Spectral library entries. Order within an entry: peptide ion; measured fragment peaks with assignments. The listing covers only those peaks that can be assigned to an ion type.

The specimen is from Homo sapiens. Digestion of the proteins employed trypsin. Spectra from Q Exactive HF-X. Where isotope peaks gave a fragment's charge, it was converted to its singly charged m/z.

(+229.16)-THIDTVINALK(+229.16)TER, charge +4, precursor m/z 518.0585
BEGIN PEAKS
110.072: 285 imm. H
175.119: 293 y1
230.171: 744 cleaved tag
234.643: 177 b2^2
331.218: 334 b1
440.283: 186 a2
450.268: 74 b2-H2O
468.278: 999 b2
473.799: 108 y6^2
581.363: 122 b3
696.389: 877 b4
779.427: 490 b5-H2O
797.438: 255 b5
875.554: 98 y5
1043.608: 119 y7-NH3
1060.634: 615 y7
1173.719: 606 y8
1272.787: 191 y9
1373.836: 198 y10
1488.866: 240 y11
END PEAKS
Chance of being right: 99%

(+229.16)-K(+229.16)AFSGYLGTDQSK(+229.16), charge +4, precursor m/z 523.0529
BEGIN PEAKS
101.071: 47 imm. Q
136.076: 197 imm. Y
199.072: 39 internal-TD-H2O
217.082: 30 internal-TD
230.171: 195 cleaved tag
244.093: 26 internal-DQ
329.737: 33 b2^2
376.277: 304 y1
463.309: 434 y2
466.293: 29 b5-H2O^2
573.357: 73 y3-H2O
574.341: 172 y3-NH3
587.430: 30 b1
591.368: 99 y3
706.395: 39 y4
777.541: 44 a3
805.535: 79 b3
864.572: 44 a4
892.568: 137 b4
921.594: 102 a5
949.589: 759 b5
1084.658: 999 a6
1112.653: 830 b6
1197.743: 68 a7
1225.738: 213 b7
1282.759: 204 b8
1365.798: 34 b9-H2O
1498.833: 29 b10
END PEAKS
Chance of being right: 99%